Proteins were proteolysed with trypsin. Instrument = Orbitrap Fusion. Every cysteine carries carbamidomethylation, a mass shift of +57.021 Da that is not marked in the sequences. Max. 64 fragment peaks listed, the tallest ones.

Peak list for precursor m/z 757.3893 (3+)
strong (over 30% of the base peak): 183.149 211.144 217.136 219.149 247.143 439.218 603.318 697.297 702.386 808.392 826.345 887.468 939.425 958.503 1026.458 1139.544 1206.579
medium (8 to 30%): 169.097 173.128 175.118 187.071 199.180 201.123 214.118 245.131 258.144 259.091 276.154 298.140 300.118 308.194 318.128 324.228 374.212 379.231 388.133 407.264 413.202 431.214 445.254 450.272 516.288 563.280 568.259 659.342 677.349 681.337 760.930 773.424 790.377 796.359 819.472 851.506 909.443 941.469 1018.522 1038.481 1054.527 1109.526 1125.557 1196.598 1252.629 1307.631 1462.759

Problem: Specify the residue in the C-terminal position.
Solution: Lysine, written K.

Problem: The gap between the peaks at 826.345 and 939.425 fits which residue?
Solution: That is a gap of 113.080, so it matches leucine or isoleucine (L/I) (residue mass 113.084).

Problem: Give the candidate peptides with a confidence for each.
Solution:
  FVSETLMPLILSLEEEYEK, 99%

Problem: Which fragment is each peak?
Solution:
y2: 276.154
y3: 439.218
y4: 568.259
y5: 697.297
y6: 826.345
y7: 939.425
y8: 1026.458
y9: 1139.544
y10: 1252.629
y12: 1462.759
b2: 247.143
b6: 677.349
b7: 808.392
b9: 1018.522
y2-H2O: 258.144
b6-H2O: 659.342
b7-H2O: 790.377
a2: 219.149
SET-H2O internal: 300.118
SET internal: 318.128
PLI internal: 324.228
EEE internal: 388.133
SETL internal: 431.214
Probably co-isolated: MIISPPLVITPAEIDEMFVR, charge 3, m/z 757.74; its peaks: y1 175.118, b2 245.131, y5 681.337, y6 796.359, b8 851.506, y7 909.443, y9 1109.526, y10 1206.579, y11 1307.631